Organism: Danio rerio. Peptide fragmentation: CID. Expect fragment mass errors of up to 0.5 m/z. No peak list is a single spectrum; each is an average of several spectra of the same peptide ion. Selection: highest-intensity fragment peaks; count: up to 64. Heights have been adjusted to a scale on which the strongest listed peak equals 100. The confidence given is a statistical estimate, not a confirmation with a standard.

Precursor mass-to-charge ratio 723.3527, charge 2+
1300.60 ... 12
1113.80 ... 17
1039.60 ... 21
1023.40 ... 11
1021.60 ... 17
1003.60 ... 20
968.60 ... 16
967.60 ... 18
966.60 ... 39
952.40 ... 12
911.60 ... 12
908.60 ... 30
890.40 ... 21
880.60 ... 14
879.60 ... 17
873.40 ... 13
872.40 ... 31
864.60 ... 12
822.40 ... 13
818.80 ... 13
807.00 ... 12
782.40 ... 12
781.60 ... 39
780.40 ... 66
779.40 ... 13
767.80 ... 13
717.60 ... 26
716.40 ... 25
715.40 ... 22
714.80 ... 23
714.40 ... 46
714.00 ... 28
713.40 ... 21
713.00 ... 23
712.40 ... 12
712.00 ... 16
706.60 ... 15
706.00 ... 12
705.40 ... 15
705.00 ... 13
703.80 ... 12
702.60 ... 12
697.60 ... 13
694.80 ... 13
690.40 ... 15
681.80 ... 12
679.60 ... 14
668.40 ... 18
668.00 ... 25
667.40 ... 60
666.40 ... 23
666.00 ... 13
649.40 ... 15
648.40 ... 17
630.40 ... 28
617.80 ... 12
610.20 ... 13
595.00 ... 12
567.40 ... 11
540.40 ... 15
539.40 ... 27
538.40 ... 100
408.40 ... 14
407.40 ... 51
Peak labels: 407.40 = y3, 408.40 = y3 iso1, 538.40 = y4, 539.40 = y4 iso1, 567.40 = b6, 648.40 = b7-H2O, 666.40 = b7, 667.40 = y5, 714.40 = prec-H2O++, 779.40 = b8, 780.40 = y6, 781.60 = y6 iso1, 879.60 = y7, 908.60 = b9, 966.60 = y8, 967.60 = y8 iso1, 1021.60 = b10-H2O, 1039.60 = b10, 1113.80 = y9
ID: SSASFSVIEMPYK
Assignment confidence: secure
Intensity explained: 46% | Cleavages seen: 7 of 12